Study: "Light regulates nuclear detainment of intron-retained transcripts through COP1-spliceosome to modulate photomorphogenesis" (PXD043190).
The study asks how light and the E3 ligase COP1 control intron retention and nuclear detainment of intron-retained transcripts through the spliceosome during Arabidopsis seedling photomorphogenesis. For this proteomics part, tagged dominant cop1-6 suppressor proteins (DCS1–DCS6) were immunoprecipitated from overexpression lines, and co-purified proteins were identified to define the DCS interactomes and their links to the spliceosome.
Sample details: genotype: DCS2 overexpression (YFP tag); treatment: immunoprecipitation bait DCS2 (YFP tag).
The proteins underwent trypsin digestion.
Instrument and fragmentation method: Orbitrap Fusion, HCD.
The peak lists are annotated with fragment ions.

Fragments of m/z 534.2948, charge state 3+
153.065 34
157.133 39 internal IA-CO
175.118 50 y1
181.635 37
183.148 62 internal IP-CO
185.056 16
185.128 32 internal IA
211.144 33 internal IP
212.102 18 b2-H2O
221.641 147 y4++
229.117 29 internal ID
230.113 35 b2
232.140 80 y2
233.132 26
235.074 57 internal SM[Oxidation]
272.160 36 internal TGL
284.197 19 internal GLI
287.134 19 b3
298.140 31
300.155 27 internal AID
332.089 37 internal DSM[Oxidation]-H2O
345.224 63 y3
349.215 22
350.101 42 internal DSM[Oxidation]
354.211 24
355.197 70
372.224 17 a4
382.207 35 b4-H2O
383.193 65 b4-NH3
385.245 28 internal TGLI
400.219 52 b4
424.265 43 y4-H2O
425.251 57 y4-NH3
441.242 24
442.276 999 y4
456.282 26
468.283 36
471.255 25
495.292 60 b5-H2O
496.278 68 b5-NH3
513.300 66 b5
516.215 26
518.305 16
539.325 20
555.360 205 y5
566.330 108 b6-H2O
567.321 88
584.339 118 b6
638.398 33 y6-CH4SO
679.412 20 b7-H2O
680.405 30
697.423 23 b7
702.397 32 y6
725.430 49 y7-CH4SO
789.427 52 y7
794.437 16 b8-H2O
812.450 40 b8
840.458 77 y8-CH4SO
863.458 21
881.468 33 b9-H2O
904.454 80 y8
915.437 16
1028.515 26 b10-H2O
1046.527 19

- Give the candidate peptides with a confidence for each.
  QTGLIAIDSM[Oxidation]IPIGR
Match confidence: 99%